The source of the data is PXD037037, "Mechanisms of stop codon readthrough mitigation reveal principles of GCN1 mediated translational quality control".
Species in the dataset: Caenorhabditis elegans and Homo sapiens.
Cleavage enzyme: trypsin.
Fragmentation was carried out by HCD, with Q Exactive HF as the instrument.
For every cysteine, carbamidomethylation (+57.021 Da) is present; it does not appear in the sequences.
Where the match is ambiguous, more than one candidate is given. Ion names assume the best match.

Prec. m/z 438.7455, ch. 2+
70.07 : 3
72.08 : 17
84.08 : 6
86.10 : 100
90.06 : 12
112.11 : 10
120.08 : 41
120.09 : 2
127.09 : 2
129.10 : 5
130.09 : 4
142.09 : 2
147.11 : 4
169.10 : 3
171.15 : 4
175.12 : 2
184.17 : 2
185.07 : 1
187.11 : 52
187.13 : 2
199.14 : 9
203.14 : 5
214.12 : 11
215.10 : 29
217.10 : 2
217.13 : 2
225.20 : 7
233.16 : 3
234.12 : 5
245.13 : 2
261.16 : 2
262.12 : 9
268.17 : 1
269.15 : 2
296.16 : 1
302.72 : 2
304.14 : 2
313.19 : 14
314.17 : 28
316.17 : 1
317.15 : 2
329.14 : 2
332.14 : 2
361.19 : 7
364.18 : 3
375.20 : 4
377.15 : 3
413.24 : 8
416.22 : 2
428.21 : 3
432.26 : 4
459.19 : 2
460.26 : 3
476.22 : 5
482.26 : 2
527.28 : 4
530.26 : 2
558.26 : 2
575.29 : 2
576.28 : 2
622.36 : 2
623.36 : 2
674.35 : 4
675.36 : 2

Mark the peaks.
72.08 imm. V, 86.10 imm. L/I, 90.06 y(1), 120.08 imm. F, 171.15 internal-VV-CO, 187.11 a(2), 199.14 internal-VV, 203.14 y(2), 214.12 internal-VN, 215.10 b(2), 233.16 internal-FL-CO, 234.12 internal-NF-CO, 261.16 internal-FL, 262.12 internal-NF, 296.16 b(3)-H2O, 313.19 internal-VVN, 314.17 b(3), 361.19 internal-VNF, 375.20 internal-NFL, 413.24 b(4), 460.26 internal-VVNF, 527.28 b(5), 674.35 b(6)

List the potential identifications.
{"DVVVNFLA": "very strong"}

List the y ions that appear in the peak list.
y1 and y2.

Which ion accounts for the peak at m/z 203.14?
You are looking at y(2) at m/z 203.14, which corresponds to the last 2 residues (LA), charge 1+.

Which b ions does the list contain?
b2, b3, b4, b5 and b6.

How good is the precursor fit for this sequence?
Calculated m/z: 438.7449; error: +1.3 ppm.